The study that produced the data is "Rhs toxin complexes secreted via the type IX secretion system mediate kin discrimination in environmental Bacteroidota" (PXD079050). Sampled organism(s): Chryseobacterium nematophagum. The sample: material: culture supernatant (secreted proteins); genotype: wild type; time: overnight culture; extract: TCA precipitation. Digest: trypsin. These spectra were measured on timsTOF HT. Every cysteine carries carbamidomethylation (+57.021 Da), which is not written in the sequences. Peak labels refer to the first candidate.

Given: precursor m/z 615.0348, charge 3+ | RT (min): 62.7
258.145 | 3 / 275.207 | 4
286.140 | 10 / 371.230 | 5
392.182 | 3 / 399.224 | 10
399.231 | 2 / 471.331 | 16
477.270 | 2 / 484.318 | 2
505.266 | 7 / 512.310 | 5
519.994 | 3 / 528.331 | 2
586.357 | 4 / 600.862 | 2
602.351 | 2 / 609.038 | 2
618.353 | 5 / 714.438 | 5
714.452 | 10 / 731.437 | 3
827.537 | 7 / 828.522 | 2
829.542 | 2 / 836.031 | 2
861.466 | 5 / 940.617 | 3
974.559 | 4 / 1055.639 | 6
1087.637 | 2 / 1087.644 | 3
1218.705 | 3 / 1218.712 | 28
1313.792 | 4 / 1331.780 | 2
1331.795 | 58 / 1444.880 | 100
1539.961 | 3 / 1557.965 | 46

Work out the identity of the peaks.
275.21 is y(2) | 471.33 is y(4) | 586.36 is y(5) | 714.45 is y(6) | 827.54 is y(7) | 940.62 is y(8) | 1055.64 is y(9) | 528.33 is y(9)++ | 1218.71 is y(10) | 1331.80 is y(11) | 1444.88 is y(12) | 1557.97 is y(13) | 519.99 is y(13)+++ | 836.03 is y(14)++ | 286.14 is b(3) | 399.22 is b(4) | 512.31 is b(5) | 1313.79 is y(11)-H2O | 1539.96 is y(13)-H2O | 258.15 is a(3) | 371.23 is a(4) | 484.32 is a(5) | 609.04 is precursor-H2O+++ | 392.18 is IYD internal | 505.27 is IIYD internal

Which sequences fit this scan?
N[+0.9840]GLLIIYDLIKDPVKK, probability 0.95